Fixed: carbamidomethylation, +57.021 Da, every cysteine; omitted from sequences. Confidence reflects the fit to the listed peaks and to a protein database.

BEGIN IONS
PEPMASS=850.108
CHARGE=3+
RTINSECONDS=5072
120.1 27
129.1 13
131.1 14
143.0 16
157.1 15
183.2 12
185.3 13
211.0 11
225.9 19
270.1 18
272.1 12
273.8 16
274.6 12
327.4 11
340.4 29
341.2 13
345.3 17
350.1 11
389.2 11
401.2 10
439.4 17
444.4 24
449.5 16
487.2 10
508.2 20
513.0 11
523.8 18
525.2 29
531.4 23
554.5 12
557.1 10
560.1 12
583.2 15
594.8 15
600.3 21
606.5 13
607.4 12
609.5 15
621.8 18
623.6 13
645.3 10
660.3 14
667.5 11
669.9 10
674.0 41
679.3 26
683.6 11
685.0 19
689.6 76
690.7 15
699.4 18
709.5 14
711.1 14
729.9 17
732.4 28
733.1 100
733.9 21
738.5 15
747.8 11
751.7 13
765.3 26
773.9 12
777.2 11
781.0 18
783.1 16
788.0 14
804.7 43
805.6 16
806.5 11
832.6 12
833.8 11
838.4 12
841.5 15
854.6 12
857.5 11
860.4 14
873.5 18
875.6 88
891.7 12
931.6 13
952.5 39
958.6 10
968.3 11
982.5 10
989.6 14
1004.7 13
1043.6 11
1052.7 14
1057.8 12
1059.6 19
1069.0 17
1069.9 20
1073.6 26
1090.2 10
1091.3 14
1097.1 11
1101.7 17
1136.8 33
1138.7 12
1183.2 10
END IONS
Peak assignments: 444.4 (y_4), 531.4 (y_5 +S), 689.6 (y_7 +GT), 804.7 (y_8 +D), 875.6 (y_9 +A), 1073.6 (y_11 +VV), 273.8 (b_4++), 709.5 (b_5 +Y), 952.5 (b_7 +DQ), 1136.8 (b_9 +PS), 674.0 (b_11++ +PL), 738.5 (b_12++ +E), 788.0 (b_13++ +V), 857.5 (y_9-H2O), 345.3 (y_3 or y_7++), 120.1 (immonium F), 690.7 (y_7 isotope), 805.6 (y_8 isotope)
Best candidate: LRFEYDQPSPLEVVADGTSVAVR - 0.99
Modifications: none; Molecular formula: C113H178N30O37; Calculated monoisotopic mass: 2547.2969 Da; Matched intensity: 30%; Bonds covered: 12 of 22

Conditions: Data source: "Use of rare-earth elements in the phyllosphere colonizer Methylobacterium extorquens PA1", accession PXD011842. The material is from Methylorubrum extorquens PA1. Conditions of this sample: strain: PA1; material: bacterial cells. Peptides were produced with trypsin as the protease. Instrument: Orbitrap Fusion (fragmentation by HCD). The fragment scans are low resolution (about ±0.5 m/z).